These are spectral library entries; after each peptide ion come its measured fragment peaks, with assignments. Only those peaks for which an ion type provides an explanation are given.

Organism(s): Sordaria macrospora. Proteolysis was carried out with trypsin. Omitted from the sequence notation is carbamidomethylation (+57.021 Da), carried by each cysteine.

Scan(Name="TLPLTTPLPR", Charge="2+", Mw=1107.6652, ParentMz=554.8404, msms=[(86.097, 40, "imm. L/I"), (175.119, 8, "y1"), (183.149, 54, "internal LP-CO"), (187.144, 63, "a2"), (211.143, 32, "internal LP"), (215.139, 15, "b2"), (272.173, 4, "y2"), (294.180, 3, "b3-H2O"), (312.191, 13, "b3"), (413.240, 5, "internal PLTT"), (438.769, 23, "y8-H2O²⁺"), (447.773, 24, "y8²⁺"), (482.308, 40, "y4"), (583.355, 23, "y5"), (684.404, 100, "y6"), (797.489, 24, "y7"), (894.542, 57, "y8")])
Estimated confidence: high, 99%

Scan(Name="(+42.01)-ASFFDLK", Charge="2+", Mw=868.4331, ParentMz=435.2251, msms=[(84.082, 11, "imm. K-NH3"), (86.061, 43, "a1"), (86.097, 15, "imm. L/I"), (114.055, 48, "b1"), (120.081, 61, "imm. F"), (129.102, 30, "y1-H2O"), (130.087, 14, "y1-NH3"), (147.113, 42, "y1"), (183.077, 2, "b2-H2O"), (201.087, 8, "b2"), (207.113, 100, "internal SF-CO"), (217.096, 2, "internal SF-H2O"), (235.108, 27, "internal SF"), (242.188, 11, "y2-H2O"), (260.197, 93, "y2"), (263.103, 10, "internal FD"), (267.150, 4, "internal FF-CO"), (295.143, 2, "internal FF"), (330.145, 14, "b3-H2O"), (375.224, 23, "y3"), (376.184, 2, "internal FDL"), (382.176, 2, "internal SFF"), (410.171, 20, "internal FFD"), (426.218, 2, "prec-H2O²⁺"), (497.203, 15, "internal SFFD"), (504.280, 4, "y4-H2O"), (522.293, 79, "y4"), (592.241, 5, "b5-H2O"), (669.362, 20, "y5"), (756.394, 19, "y6")])
Estimated confidence: high, 99%

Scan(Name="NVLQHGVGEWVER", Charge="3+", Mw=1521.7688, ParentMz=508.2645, msms=[(110.071, 34, "imm. H"), (159.091, 16, "imm. W"), (175.119, 24, "y1"), (185.164, 15, "internal VL-CO"), (186.124, 100, "a2"), (195.088, 8, "internal HG"), (213.160, 13, "internal VL"), (214.119, 15, "b2"), (304.161, 15, "y2"), (373.150, 8, "internal GEW"), (379.210, 12, "internal LQH"), (403.229, 24, "y3"), (534.764, 34, "y9²⁺"), (589.308, 39, "y4"), (589.785, 8, "y10-H2O²⁺"), (655.335, 10, "y11²⁺"), (718.351, 6, "y5"), (775.374, 69, "y6"), (874.443, 23, "y7"), (931.463, 95, "y8"), (1068.522, 48, "y9")])
Estimated confidence: high, 99%